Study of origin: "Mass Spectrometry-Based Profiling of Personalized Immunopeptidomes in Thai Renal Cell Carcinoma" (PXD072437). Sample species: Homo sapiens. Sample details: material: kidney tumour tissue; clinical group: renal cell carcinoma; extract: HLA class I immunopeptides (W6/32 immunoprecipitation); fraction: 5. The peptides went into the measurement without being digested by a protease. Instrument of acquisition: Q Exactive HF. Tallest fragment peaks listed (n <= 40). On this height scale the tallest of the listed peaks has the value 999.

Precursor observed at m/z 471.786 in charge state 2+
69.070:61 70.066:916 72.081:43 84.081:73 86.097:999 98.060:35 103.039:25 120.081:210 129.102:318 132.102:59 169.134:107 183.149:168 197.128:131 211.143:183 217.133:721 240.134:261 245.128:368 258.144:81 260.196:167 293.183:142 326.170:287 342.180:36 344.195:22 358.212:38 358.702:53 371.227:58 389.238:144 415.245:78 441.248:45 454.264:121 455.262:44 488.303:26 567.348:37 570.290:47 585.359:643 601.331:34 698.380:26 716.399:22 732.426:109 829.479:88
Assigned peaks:
ion	m/z
y1	132.102
y2	260.196
y3	389.238
y4	488.303
y5	585.359
y5++	293.183
y6	732.426
y7	829.479
y7++	415.245
b2	211.143
b3	358.212
b4	455.262
y3-H2O	371.227
y5-H2O	567.348
a2	183.149
PV-CO internal	169.134
PV internal	197.128
PF-CO internal	217.133
EK-H2O internal	240.134
PF internal	245.128
EK internal	258.144
PVE internal	326.170
PFP internal	342.180
FPV internal	344.195
PFPV internal	441.248
PVEK internal	454.264
PFPVE internal	570.290
Imm-P	70.066
Imm-V	72.081
Imm-K-NH3	84.081
Imm-L/I	86.097
Imm-F	120.081
Candidate: IPFPVEKI 99%
Cleavages seen: 7 of 7 | Protein match: Nuclear factor erythroid 2-related factor 2 (NFE2L2, Q16236) | Protein positions: 466-473 | Organism: Homo sapiens | Measured neutral mass: 941.557 Da | Order not fixed by the main ion series: none